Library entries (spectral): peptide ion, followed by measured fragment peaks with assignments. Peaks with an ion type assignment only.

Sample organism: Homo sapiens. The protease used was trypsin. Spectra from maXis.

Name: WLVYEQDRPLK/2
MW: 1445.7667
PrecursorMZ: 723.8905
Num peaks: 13
272.173 6 a2
300.171 9 b2
399.239 6 b3
513.354 5 y4
650.848 2 b10^2+
714.885 2 p-H2O^2+
756.435 7 y6
885.480 5 y7
1048.544 22 y8
1090.537 2 b8
1147.615 36 y9
1260.683 9 y10
1446.773 100 p
P(correct): 99%